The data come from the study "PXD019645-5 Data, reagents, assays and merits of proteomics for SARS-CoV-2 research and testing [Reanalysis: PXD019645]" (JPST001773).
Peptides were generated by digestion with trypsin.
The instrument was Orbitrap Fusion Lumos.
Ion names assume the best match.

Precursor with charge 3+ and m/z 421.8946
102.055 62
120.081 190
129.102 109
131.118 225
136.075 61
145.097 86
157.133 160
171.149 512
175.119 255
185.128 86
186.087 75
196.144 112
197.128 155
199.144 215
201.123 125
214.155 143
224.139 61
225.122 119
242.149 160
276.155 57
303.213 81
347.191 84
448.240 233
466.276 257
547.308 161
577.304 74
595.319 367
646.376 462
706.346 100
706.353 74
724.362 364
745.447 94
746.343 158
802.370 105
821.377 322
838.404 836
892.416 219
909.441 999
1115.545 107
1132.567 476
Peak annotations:
- y1+, 175.119
- y2+, 303.213
- y3+, 466.276
- y4+, 595.319
- y5+, 724.362
- y6+, 838.404
- y7+, 909.441
- b2+, 242.149
- y4-H2O+, 577.304
- y5-H2O+, 706.353
- y6-NH3+, 821.377
- y7-NH3+, 892.416
- y9-H2O+, 1132.567
- b2-H2O+, 224.139
- b2-NH3+, 225.122
- a2+, 214.155
- int(LA-CO), 157.133
- int(LA), 185.128
- int(AN), 186.087
- imm E, 102.055
- imm Y, 136.075
Assignment: IQLANEEYKR - 0.99
Modified residues: none
Calculated mass: 1262.6619 Da
Precursor mass error: +0.1 ppm
Intensity explained: 61%
Backbone bonds with an ion: 8 of 9
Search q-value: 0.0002
Neutral mass: 1262.662 Da
Looks chimeric with: VVVVTAEK [z=2] - b2+ 199.144, y2+ 276.155, y3+ 347.191, y4+ 448.240, y5+ 547.308, y6+ 646.376, y7+ 745.447